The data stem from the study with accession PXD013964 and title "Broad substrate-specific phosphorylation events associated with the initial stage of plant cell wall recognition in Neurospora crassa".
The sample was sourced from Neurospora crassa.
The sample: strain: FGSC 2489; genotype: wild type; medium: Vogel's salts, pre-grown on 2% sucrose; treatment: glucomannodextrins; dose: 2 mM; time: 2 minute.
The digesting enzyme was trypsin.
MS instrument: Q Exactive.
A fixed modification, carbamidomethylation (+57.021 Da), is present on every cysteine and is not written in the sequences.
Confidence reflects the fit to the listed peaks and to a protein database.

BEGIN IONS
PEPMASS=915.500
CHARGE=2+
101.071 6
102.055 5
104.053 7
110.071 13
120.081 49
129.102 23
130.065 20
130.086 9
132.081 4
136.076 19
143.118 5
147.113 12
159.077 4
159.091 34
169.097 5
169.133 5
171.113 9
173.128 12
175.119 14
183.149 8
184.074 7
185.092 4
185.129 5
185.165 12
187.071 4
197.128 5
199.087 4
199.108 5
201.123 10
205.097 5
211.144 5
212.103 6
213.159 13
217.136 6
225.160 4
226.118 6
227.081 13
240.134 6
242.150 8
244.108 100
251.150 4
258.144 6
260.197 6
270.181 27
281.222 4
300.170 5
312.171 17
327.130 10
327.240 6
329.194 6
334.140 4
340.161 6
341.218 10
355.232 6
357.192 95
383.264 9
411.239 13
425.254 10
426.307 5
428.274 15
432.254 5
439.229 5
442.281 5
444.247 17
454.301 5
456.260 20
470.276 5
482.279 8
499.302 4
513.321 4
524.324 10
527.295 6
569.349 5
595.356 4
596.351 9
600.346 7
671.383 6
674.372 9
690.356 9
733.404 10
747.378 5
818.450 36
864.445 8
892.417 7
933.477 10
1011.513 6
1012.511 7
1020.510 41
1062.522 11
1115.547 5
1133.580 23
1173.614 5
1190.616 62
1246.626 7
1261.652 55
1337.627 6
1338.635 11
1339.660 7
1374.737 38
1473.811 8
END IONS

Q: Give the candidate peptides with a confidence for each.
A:
- WGLVLAGISDFARPAEK (99%)

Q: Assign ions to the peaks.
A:
ion	m/z
b2	244.108
b3	357.192
y11	1190.616
y12	1261.652
imm F	120.081
y9	1020.510
y13	1374.737
y7	818.450
imm W	159.091
internal GLV	270.181
y1-H2O	129.102
b4	456.260
y4	444.247
internal LV	213.159
internal LV-CO	185.165
y1	147.113
internal IS-CO	173.128
internal VLAG	341.218
y8	933.477
b14-H2O^2	733.404
internal IS	201.123
y1-NH3	130.086
internal GLVL	383.264
internal GL	171.113
y14	1473.811
internal LAG	242.150
y5	600.346
internal LAGI	355.232
y6	671.383
y2-H2O	258.144
a3	329.194
internal GL-CO	143.118
b5	569.349
internal PA	169.097
imm E	102.055
internal LA	185.129
internal DFA	334.140